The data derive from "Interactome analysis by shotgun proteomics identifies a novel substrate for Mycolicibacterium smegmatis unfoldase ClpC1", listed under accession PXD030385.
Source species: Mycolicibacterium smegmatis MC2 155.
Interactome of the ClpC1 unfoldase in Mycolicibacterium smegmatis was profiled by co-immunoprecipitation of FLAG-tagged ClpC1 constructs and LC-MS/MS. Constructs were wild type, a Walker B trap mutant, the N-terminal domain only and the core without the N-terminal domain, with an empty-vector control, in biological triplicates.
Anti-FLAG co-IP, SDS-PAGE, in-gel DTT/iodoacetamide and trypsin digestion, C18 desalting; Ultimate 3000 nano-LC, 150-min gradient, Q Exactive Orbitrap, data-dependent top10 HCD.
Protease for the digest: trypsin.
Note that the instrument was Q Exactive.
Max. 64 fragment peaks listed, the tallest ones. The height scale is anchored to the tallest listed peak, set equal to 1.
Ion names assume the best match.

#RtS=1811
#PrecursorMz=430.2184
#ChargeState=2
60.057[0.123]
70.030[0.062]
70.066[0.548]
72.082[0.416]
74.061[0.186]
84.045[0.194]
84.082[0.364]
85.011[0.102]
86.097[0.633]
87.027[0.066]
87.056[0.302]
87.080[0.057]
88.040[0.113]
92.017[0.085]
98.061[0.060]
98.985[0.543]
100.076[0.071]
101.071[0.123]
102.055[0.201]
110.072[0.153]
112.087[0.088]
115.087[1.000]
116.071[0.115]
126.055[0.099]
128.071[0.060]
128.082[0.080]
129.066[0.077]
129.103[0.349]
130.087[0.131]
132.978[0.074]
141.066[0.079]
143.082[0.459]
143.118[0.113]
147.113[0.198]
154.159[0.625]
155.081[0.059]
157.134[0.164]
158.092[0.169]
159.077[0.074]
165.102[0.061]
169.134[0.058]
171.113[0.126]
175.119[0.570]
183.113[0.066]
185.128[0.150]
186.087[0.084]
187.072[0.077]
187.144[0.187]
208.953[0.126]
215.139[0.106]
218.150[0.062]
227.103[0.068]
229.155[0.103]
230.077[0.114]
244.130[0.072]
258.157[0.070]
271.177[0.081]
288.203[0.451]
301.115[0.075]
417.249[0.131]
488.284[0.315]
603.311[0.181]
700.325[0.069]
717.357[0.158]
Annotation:
- 175.119: y1 +R
- 288.203: y2 +L
- 417.249: y3 +E
- 488.284: y4 +A
- 603.311: y5 +D
- 717.357: y6 +N
- 143.082: b2 +AA
- 158.092: y1-NH3
- 271.177: y2-NH3
- 700.325: y6-NH3
- 115.087: a2
- 301.115: AND internal
- 84.045: E-H2O immonium
- 86.097: L/I immonium
- 87.056: N immonium
- 88.040: D immonium
- 102.055: E immonium
- 112.087: R-NH3 immonium
Candidates, best first: {"AANDAELR": "99%"}
Modifications: none | Monoisotopic mass: 858.4195 Da | Mass error: +3.1 ppm | Backbone bonds with an ion: 6 of 7 | Taxon: Mycolicibacterium smegmatis | Neutral mass: 858.422 Da | Order not shown by the fragments: none